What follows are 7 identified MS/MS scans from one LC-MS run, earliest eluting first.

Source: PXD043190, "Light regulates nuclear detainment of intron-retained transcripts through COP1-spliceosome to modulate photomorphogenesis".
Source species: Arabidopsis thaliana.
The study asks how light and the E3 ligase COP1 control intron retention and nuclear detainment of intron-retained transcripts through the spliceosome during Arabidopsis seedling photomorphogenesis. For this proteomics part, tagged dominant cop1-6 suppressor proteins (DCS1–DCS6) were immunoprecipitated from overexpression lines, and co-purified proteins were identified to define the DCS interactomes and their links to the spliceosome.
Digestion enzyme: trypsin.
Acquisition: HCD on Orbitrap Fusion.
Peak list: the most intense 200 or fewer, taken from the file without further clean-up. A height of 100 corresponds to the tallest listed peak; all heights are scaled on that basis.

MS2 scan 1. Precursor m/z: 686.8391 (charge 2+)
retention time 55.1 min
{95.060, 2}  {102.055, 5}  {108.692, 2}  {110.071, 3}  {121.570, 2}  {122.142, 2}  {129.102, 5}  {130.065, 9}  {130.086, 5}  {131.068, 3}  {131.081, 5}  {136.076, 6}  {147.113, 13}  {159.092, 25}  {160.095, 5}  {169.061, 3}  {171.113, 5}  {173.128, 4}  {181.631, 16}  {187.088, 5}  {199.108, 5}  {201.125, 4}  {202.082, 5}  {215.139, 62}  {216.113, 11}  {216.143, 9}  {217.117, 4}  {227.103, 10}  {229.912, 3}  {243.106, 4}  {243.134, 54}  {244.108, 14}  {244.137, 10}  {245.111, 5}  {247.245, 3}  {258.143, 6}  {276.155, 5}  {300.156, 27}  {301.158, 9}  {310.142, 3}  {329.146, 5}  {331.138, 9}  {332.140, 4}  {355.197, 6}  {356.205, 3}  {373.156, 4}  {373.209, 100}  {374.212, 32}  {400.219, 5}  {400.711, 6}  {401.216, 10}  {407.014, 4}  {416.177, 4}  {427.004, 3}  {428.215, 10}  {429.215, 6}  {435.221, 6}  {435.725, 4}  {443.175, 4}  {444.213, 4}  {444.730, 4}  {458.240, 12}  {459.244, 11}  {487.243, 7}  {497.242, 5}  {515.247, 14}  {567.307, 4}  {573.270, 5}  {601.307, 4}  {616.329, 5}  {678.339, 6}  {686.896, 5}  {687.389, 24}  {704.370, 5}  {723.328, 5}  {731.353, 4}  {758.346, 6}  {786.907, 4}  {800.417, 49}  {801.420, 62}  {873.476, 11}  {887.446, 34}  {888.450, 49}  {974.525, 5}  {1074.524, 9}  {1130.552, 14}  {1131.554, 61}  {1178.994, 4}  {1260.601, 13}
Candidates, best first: {"IEGWSPSSGVPEK": "high"}
Modifications: none | Residues whose order the peaks leave open: I1-E2, P6-S7, S8-V10
Identified fragments: 373.21 y3, 215.14 a2, 243.13 b2, 800.42 y8, 887.45 y9, 374.21 y3 iso1, 300.16 b3, 159.09 imm(W), 244.11 internal-GW, 1130.55 y11, 147.11 y1, 216.11 internal-GW-CO, 244.14 b2 iso1, 428.22 internal-PSSGV, 227.10 internal-PE, 216.14 a2 iso1, 301.16 b3 iso1, 331.14 internal-GWS, 258.14 y2-H2O, 429.22 internal-PSSGV iso1, 355.20 y3-H2O, 435.22 y9-H2O²⁺, 400.71 y8²⁺, 616.33 y6, 573.27 b5, 245.11 internal-GW iso1, 130.09 y1-NH3, 129.10 y1-H2O, 199.11 internal-PE-CO, 102.06 imm(E), 329.15 internal-PSSG, 276.16 y2, 160.10 imm(W) iso1, 332.14 internal-GWS iso1, 435.73 y9-H2O²⁺ iso1, 217.12 internal-GW-CO iso1

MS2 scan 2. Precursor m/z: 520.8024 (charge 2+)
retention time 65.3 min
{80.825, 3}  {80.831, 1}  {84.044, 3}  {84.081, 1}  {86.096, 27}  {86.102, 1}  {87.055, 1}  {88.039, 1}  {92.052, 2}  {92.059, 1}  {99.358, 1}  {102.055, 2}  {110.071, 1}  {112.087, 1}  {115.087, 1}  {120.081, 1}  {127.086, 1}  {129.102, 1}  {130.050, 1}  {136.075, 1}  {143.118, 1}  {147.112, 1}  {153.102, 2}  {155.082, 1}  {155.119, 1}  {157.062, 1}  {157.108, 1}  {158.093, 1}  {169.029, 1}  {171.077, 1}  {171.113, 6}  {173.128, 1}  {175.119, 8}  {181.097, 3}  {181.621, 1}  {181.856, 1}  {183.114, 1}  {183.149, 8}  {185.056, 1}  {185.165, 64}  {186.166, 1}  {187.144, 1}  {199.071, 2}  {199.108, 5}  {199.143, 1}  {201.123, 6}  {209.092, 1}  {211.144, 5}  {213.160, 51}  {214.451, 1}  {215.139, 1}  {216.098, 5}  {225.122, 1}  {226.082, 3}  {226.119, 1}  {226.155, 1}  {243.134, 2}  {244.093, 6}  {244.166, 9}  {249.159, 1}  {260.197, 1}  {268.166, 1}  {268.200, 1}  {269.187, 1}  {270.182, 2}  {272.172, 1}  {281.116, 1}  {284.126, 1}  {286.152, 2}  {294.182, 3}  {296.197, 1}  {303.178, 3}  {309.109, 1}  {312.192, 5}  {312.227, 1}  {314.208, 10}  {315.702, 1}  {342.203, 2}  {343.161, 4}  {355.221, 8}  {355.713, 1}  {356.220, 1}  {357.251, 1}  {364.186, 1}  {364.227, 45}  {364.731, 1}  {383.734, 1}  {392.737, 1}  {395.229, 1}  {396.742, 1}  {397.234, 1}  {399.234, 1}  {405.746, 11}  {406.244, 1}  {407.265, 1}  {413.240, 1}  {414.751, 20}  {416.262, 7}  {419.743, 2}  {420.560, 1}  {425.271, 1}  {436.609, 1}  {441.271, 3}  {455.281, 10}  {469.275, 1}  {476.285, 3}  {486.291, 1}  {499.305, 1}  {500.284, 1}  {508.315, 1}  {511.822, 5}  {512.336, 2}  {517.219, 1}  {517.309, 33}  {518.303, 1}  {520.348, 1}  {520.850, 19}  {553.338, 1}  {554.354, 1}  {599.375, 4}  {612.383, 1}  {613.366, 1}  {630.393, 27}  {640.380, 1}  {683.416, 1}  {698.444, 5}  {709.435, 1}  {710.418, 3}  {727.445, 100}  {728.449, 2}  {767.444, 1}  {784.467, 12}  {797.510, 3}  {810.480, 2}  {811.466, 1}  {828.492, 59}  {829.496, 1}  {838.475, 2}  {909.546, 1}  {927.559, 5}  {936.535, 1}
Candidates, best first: {"NEVVLEIPK": "fairly high"}
Modifications: none | Residues whose order the peaks leave open: N1-E2
Identified fragments: 86.10 imm(L/I), 244.17 y2, 244.09 b2, 698.44 y6, 216.10 a2, 343.16 b3, 599.38 y5, 797.51 y7, 84.04 imm(E-H2O), 226.08 b2-H2O, 102.06 imm(E), 357.25 y3, 226.16 y2-H2O, 87.06 a1, 486.29 y4, 129.10 y1-H2O, 147.11 y1, 84.08 imm(K-NH3)
Another precursor seems to contribute: LVTPLTLQR/2 at m/z 520.83, with 175.12 y1, 213.16 b2, 303.18 y2, 314.21 b3, 416.26 y3, 517.31 y4, 630.39 y5, 727.45 y6, 828.49 y7, 927.56 y8

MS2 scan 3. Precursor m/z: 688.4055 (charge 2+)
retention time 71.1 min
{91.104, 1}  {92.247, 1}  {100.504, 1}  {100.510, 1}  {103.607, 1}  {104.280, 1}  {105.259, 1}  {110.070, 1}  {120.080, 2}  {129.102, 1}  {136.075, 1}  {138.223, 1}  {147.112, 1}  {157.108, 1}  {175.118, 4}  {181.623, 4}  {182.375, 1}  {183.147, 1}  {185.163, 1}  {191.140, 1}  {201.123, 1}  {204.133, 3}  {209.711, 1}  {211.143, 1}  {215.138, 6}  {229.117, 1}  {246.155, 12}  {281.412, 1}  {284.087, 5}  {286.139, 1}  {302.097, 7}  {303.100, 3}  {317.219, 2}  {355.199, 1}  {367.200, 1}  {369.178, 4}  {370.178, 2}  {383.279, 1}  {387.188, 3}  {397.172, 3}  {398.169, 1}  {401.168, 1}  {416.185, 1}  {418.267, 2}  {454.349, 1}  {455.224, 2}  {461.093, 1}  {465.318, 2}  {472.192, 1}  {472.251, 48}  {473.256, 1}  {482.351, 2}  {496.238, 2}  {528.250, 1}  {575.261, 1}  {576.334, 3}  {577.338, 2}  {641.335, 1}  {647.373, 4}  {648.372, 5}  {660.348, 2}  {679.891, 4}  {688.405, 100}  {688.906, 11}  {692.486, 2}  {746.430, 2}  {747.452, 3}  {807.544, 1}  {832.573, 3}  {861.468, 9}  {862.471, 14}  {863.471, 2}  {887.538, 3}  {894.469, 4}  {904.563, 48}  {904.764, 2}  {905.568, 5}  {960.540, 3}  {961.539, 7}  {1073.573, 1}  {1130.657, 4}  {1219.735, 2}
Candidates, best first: {"RILVPLPDPEAR": "high"}
Modifications: none | Residues whose order the peaks leave open: R1-L3, P5-L6, P7-D8, P9-E10
Identified fragments: 688.41 precursor²⁺, 472.25 y4, 904.56 b8, 246.16 y2, 688.91 precursor²⁺ iso1, 905.57 b8 iso1, 1130.66 b10, 679.89 precursor-NH3²⁺, 894.47 y8, 175.12 y1, 887.54 b8-NH3, 455.22 y4-NH3, 482.35 b4, 692.49 b6, 465.32 b4-NH3, 473.26 y4 iso1, 454.35 a4, 383.28 b3, 211.14 internal-PL, 157.11 y1-H2O
Another precursor seems to contribute: EGDLVDVAGTTIGK/2 at m/z 687.86, with 147.11 y1, 204.13 y2, 302.10 b3, 317.22 y3, 418.27 y4, 576.33 y6, 647.37 y7, 861.47 y9, 960.54 y10

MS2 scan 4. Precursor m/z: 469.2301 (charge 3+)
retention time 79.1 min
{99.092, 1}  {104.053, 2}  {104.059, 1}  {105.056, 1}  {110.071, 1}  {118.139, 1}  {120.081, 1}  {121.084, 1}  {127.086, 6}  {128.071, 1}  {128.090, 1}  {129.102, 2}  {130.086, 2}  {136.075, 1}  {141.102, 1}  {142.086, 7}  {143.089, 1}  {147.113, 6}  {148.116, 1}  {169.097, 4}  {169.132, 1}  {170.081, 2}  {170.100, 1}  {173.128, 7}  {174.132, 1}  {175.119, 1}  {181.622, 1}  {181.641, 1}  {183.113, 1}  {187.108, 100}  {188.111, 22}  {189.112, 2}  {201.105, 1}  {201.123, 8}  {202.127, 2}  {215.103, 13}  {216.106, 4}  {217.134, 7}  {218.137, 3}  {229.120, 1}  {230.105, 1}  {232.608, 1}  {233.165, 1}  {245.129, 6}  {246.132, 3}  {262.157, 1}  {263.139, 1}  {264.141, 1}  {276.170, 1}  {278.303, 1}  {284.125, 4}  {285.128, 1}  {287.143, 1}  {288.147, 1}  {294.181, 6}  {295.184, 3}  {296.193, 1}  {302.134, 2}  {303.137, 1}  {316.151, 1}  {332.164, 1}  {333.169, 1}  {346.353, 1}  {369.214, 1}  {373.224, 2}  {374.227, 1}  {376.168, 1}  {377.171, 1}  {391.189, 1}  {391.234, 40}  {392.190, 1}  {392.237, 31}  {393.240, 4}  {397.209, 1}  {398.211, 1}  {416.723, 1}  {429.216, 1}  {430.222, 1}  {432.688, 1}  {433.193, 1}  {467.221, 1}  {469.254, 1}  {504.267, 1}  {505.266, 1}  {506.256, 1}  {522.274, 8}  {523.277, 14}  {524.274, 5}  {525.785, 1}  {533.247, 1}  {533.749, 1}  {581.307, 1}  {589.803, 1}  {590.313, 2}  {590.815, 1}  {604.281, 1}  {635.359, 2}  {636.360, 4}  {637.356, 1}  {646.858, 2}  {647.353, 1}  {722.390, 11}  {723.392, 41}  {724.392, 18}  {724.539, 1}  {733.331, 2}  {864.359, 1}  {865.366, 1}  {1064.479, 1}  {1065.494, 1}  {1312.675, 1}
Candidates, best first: {"LDLSLMEHYER": "fairly high"}
Modifications: none | Residues whose order the peaks leave open: L1-D2, S4-L5, Y9-E10
Identified fragments: 201.12 a2, 202.13 a2 iso1, 733.33 y5, 104.05 imm(M), 604.28 y4, 864.36 y6, 865.37 y6 iso1, 1064.48 y8, 229.12 b2, 467.22 y3, 432.69 y6²⁺, 175.12 y1, 433.19 y6²⁺ iso1, 136.08 imm(Y), 110.07 imm(H), 105.06 imm(M) iso1

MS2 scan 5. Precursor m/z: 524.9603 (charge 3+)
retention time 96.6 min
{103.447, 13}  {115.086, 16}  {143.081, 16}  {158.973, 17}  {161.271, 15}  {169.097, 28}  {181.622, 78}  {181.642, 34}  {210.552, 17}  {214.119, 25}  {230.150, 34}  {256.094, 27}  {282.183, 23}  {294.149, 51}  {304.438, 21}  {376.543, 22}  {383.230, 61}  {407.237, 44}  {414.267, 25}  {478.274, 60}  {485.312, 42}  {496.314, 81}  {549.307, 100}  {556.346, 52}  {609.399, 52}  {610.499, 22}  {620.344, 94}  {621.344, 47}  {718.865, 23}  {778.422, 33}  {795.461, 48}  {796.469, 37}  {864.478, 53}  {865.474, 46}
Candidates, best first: {"IPATLIADSAAAALM[+15.9949]K": "high"}
Modifications: oxidation on M15 | Residues whose order the peaks leave open: I1-A3, A7-D8, S9-A10, M15-K16
Identified fragments: 549.31 y5, 620.34 y6, 496.31 b5, 383.23 b4, 478.27 y4, 864.48 b9-H2O, 556.35 y6-CH4SO, 609.40 b6, 294.15 y2, 795.46 b8, 621.34 y6 iso1, 865.47 b9-H2O iso1, 407.24 y3, 485.31 y5-CH4SO, 796.47 b8 iso1, 230.15 y2-CH4SO, 778.42 y8, 169.10 internal-PA, 214.12 internal-AAA, 282.18 b3, 143.08 internal-AA, 115.09 internal-AA-CO

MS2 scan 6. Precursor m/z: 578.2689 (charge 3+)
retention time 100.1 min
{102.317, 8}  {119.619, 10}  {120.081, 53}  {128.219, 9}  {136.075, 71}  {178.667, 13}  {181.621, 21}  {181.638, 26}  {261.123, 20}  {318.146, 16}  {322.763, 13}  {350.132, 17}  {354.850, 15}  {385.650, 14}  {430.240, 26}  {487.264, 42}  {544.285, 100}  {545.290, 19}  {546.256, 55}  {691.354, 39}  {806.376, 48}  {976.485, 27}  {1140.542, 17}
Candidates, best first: {"ADYFPYGIDFGGPTGR": "fairly high"}
Modifications: none | Residues whose order the peaks leave open: A1-Y3, F4-Y6, G7-I8, P13-R16
Identified fragments: 544.29 y6, 136.08 imm(Y), 546.26 internal-PYGID, 120.08 imm(F), 806.38 y8, 487.26 y5, 691.35 y7, 976.49 y10, 430.24 y4, 261.12 internal-PY, 545.29 y6 iso1, 350.13 b3, 318.15 internal-PYG

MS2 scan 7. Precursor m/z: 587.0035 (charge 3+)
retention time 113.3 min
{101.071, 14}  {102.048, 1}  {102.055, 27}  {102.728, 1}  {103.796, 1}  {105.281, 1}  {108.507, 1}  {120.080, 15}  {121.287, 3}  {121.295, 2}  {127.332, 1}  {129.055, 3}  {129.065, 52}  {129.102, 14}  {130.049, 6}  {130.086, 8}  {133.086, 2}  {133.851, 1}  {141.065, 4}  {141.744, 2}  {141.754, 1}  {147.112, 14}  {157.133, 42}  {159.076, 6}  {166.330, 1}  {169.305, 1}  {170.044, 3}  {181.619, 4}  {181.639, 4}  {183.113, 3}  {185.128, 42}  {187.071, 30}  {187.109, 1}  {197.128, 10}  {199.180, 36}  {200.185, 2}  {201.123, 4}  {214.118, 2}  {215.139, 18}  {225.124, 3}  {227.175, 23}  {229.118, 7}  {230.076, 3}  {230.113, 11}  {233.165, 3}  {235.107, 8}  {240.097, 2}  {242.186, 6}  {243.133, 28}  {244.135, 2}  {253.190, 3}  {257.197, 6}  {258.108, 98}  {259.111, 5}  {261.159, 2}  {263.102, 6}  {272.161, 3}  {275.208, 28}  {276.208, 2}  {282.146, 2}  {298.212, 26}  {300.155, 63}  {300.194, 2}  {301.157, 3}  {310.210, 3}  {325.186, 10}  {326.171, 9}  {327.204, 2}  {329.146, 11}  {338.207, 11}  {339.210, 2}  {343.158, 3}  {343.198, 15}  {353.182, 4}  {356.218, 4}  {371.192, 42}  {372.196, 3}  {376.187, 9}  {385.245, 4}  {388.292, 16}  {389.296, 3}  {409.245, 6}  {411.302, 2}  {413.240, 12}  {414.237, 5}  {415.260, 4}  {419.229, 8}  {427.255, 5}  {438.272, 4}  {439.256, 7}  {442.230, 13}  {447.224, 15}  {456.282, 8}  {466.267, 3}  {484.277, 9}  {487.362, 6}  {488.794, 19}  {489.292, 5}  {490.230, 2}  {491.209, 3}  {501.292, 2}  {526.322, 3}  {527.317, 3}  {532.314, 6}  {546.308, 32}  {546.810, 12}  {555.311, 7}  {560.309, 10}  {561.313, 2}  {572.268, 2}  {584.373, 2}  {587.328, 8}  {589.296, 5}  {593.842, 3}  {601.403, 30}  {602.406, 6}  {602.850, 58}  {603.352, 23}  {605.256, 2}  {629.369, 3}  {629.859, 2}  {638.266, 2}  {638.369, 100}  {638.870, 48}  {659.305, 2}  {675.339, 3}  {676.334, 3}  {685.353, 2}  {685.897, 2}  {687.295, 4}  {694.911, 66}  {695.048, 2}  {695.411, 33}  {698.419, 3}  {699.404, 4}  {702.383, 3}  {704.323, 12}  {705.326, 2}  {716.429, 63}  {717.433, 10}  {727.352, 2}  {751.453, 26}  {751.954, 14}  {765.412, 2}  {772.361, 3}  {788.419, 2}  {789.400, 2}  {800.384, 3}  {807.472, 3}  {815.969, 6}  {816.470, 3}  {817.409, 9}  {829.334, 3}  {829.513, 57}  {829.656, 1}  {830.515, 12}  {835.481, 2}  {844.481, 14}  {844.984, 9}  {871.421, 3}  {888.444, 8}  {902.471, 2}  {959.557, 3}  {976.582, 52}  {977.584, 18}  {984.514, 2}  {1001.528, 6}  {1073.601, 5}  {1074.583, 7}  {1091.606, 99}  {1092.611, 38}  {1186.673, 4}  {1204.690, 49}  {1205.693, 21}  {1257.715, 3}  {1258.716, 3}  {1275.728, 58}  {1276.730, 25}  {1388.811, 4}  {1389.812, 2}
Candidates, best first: {"AGELIALDFIDNVIKK": "high"}
Modifications: none | Residues whose order the peaks leave open: none
Identified fragments: 638.37 y11²⁺, 1091.61 y9, 258.11 b3, 694.91 y12²⁺, 716.43 y6, 300.16 internal-GEL, 1275.73 y11, 602.85 y10²⁺, 829.51 y7, 129.07 b2, 976.58 y8, 1204.69 y10, 638.87 y11²⁺ iso1, 185.13 internal-IA, 371.19 b4, 157.13 internal-IA-CO, 1092.61 y9 iso1, 199.18 internal-LI-CO, 695.41 y12²⁺ iso1, 546.31 y9²⁺, 601.40 y5, 187.07 internal-GE, 275.21 y2, 243.13 internal-EL, 102.06 imm(E), 751.45 y13²⁺, 298.21 internal-LIA, 1276.73 y11 iso1, 603.35 y10²⁺ iso1, 227.18 internal-LI, 1205.69 y10 iso1, 488.79 y8²⁺, 977.58 y8 iso1, 215.14 internal-EL-CO, 388.29 y3, 343.20 a4, 447.22 internal-ALDF, 120.08 imm(F), 129.10 y1-H2O, 147.11 y1, 751.95 y13²⁺ iso1, 101.07 a2, 844.48 y15²⁺, 442.23 internal-IDNV, 413.24 internal-GELI, 546.81 y9²⁺ iso1, 830.52 y7 iso1, 230.11 a3, 338.21 internal-ELI-H2O, 329.15 internal-DNV, 717.43 y6 iso1, 376.19 internal-LDF, 844.98 y15²⁺ iso1, 484.28 b5, 235.11 internal-DF-CO, 456.28 a5, 130.09 y1-NH3, 229.12 internal-LD, 555.31 b6, 1074.58 y9-NH3, 815.97 y14²⁺, 487.36 y4, 242.19 internal-IK, 602.41 y5 iso1, 257.20 y2-H2O, 159.08 internal-GE-CO, 263.10 internal-DF, 427.26 internal-ELIA, 489.29 y8²⁺ iso1, 1073.60 y9-H2O, 259.11 b3 iso1, 1388.81 y12, 699.40 y6-NH3, 356.22 internal-ELI, 353.18 b4-H2O, 1186.67 y10-H2O, 415.26 y7²⁺, 201.12 internal-LD-CO, 491.21 internal-DFID, 301.16 internal-GEL iso1, 225.12 internal-EL-H2O, 593.84 y10-H2O²⁺, 466.27 b5-H2O, 527.32 a6, 629.37 y11-H2O²⁺, 230.08 internal-DN, 233.17 internal-FI-CO, 698.42 y6-H2O, 1258.72 y11-H2O iso1, 959.56 y8-NH3, 1257.72 y11-H2O, 389.30 y3 iso1, 372.20 b4 iso1, 816.47 y14²⁺ iso1, 261.16 internal-FI, 282.15 internal-GEL-H2O, 629.86 y11-NH3²⁺, 200.19 internal-LI-CO iso1, 214.12 internal-NV, 490.23 internal-FIDN, 584.37 y5-NH3, 327.20 internal-NVI, 835.48 y15-H2O²⁺, 1389.81 y12 iso1, 244.14 internal-EL iso1, 339.21 internal-ELI-H2O iso1, 240.10 b3-H2O, 765.41 b8-H2O, 276.21 y2 iso1